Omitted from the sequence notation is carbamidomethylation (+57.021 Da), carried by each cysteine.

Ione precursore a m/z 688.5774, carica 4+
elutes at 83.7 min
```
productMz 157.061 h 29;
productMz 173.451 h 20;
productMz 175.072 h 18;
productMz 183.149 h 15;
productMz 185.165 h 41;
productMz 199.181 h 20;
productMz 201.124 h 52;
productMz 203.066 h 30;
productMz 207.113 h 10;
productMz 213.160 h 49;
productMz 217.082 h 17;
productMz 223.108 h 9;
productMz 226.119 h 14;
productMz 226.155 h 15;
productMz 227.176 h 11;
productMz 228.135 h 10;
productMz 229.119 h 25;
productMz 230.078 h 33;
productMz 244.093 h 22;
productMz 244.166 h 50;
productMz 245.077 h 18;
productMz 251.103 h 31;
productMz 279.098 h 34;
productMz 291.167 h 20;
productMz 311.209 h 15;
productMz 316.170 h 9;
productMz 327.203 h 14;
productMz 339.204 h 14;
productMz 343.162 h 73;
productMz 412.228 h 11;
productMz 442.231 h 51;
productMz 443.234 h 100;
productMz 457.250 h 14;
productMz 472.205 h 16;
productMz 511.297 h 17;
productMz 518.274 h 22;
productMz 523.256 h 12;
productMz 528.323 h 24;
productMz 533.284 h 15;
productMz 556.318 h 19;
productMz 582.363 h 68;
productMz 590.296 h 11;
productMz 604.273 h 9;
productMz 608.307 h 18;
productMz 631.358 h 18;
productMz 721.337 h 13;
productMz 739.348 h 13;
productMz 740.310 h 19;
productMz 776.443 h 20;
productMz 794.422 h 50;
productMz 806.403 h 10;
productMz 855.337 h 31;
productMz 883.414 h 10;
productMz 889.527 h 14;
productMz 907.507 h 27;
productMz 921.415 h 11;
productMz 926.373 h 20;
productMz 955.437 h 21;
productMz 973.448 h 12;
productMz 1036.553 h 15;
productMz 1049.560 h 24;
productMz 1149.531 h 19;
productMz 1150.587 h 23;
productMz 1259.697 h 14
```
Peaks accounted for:
- 244.166: y2 +PK
- 582.363: y6
- 776.443: y8 +GH
- 889.527: y9 +L
- 1049.560: y10 +C
- 1259.697: y12 +PI
- 203.066: b2 +SD
- 226.155: y2-H2O
- 175.072: a2
Leading candidate: SDYDESGINLHTCPICLGHPGALPK, good, 90%
Molecular formula: C118H183N33O39S2; Error: +0.5 ppm; Share of listed intensity explained: 17%; Backbone bonds with an ion: 7 of 24; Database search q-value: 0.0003; Protein's organism: Fusobacterium nucleatum; Order taken from the database: S1-D2, Y3-C13, P14-I15, G18-H19, P20-L23, P24-K25
Apparently also in the isolation window: EIVHEMFSYADGCTMSGK (3+, m/z 687.96): y3 291.167, y5 523.256, b5 608.307, b6 739.348, y7 740.310, y8 855.337, y9 926.373, b8 973.448

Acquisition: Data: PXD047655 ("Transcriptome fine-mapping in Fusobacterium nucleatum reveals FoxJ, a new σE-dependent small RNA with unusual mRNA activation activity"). This sample is of Fusobacterium nucleatum subsp. nucleatum ATCC 23726 origin. Digest: trypsin. For these measurements the instrument was Orbitrap Fusion and fragmentation was done by HCD.